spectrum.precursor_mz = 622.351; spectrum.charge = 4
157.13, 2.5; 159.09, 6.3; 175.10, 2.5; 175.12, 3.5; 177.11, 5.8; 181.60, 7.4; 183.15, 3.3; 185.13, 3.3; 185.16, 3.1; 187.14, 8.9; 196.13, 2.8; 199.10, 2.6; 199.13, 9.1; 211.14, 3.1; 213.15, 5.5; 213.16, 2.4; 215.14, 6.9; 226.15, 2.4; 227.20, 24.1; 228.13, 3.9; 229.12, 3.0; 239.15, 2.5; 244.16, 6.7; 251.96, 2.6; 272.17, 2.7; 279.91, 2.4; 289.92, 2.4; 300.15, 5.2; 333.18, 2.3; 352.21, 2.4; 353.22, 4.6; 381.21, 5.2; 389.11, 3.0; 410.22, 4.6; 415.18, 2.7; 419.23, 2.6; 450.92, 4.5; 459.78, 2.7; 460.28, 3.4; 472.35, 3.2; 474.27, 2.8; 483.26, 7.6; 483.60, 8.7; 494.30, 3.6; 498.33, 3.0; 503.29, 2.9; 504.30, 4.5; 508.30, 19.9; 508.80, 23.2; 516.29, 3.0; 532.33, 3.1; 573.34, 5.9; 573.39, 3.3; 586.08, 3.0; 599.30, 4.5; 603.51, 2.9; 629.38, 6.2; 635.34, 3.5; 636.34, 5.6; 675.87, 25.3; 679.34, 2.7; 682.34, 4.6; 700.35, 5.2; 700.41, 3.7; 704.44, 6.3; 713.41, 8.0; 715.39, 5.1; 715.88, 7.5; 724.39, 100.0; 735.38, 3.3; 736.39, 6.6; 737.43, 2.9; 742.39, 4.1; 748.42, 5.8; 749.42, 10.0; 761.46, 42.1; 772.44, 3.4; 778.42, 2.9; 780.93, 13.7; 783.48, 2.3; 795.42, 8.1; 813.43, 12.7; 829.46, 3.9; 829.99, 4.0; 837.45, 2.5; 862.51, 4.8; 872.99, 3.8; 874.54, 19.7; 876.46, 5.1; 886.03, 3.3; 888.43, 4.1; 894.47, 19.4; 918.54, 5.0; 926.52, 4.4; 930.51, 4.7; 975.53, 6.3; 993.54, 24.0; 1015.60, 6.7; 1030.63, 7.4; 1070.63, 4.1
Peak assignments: {"y1 +R": 175.12, "y4 +K[Biotin]AL": 713.41, "y10^2": 675.87, "y10^3": 450.92, "y11^2 +P": 724.39, "y11^3": 483.26, "y12^2 +L": 780.93, "y14^2 +AI": 872.99, "y15^2 +D": 930.51, "b2 +TL": 215.14, "b7": 742.39, "b8 +A": 813.43, "b9 +I": 926.52, "y11-H2O^2": 715.39, "y11-NH3^2": 715.88, "b8-H2O": 795.42, "a2": 187.14, "prec^3": 829.46, "internal IDA": 300.15, "internal DALD": 415.18, "y11^3 iso1": 483.60}
Match: TLIDALDAILPPARPTDK[Biotin]ALR (doubtful)
Precursor neutral mass: 2485.375 Da

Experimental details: Taxonomy: Drosophila melanogaster. Experimental condition: material: ovary; extract: streptavidin-enriched biotinylated peptides. The protease here was trypsin. The peptide ions were fragmented by HCD; the mass spectrometer was Orbitrap Eclipse.